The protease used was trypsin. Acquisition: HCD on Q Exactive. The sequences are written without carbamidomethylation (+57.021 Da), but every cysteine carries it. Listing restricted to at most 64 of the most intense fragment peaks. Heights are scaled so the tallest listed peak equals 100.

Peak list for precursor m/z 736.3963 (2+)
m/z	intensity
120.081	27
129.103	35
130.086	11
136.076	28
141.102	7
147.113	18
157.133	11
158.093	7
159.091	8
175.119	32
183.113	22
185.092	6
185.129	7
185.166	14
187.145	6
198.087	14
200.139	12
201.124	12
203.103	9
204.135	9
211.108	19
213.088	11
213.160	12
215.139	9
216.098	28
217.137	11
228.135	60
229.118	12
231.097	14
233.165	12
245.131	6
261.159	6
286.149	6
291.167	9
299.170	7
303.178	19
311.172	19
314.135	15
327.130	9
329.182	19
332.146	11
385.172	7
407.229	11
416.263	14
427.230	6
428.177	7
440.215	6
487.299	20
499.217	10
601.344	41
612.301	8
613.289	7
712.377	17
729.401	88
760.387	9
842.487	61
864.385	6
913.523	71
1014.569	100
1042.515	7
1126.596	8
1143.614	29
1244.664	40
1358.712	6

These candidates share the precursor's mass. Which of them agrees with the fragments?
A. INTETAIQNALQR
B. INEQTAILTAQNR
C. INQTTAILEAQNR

A, namely INTETAIQNALQR.

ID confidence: 99%
Assigned peaks: 175.119 = y1, 303.178 = y2, 416.263 = y3, 487.299 = y4, 601.344 = y5, 729.401 = y6, 842.487 = y7, 913.523 = y8, 1014.569 = y9, 1143.614 = y10, 1244.664 = y11, 1358.712 = y12, 228.135 = b2, 329.182 = b3, 158.093 = y1-NH3, 286.149 = y2-NH3, 712.377 = y6-NH3, 1126.596 = y10-NH3, 211.108 = b2-NH3, 311.172 = b3-H2O, 440.215 = b4-H2O, 612.301 = b6-H2O, 613.289 = b6-NH3, 200.139 = a2, 157.133 = internal AI-CO, 185.129 = internal AI, 198.087 = internal NT-H2O, 203.103 = internal TE-CO, 213.088 = internal TE-H2O, 216.098 = internal NT, 231.097 = internal TE, 299.170 = internal NAL, 314.135 = internal TET-H2O, 332.146 = internal TET, 427.230 = internal AIQN